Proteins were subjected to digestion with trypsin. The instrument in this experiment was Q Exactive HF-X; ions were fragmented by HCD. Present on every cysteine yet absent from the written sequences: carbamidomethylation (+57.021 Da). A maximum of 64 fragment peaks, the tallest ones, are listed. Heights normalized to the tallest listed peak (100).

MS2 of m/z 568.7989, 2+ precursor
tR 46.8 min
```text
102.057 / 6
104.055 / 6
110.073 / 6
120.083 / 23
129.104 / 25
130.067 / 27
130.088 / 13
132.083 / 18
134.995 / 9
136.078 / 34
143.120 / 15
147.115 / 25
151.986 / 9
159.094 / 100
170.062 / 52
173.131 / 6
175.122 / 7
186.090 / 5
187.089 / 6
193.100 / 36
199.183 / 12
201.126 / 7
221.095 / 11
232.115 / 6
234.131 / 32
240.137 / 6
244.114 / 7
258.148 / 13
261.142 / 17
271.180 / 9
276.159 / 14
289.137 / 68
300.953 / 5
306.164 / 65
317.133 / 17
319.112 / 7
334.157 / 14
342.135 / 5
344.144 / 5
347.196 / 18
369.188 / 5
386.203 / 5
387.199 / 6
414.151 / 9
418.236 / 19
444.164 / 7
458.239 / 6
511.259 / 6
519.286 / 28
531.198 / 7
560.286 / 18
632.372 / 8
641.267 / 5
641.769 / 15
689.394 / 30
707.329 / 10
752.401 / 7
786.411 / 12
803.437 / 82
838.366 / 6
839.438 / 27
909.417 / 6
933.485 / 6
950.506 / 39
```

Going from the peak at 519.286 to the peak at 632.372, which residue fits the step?
Gap: 113.086 | Match: leucine or isoleucine (L/I) | Residue mass: 113.084

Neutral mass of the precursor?
It comes to 1135.583 Da, via (m/z − 1.00728) × 2.

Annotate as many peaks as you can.
y1	147.115
y2	276.159
y3	347.196
y4	418.236
y5	519.286
y6	632.372
y7	689.394
y8	803.437
y9	950.506
b2	334.157
y1-H2O	129.104
y1-NH3	130.088
y2-H2O	258.148
y8-NH3	786.411
y9-NH3	933.485
a2	306.164
precursor-NH3^2	560.286
Imm-E	102.057
Imm-F	120.083
Imm-W	159.094

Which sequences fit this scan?
1) WFNGLTAAEK | confident

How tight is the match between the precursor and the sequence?
Calc. m/z 568.7904, error +15.0 ppm.

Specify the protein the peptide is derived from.
Teichoic acid ABC transporter ATP-binding protein (CNY62_01045, A0A1D2LZJ6, Brochothrix thermosphacta), residues 240 to 249; number of other genes with the same peptide: 1.

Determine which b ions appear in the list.
b2.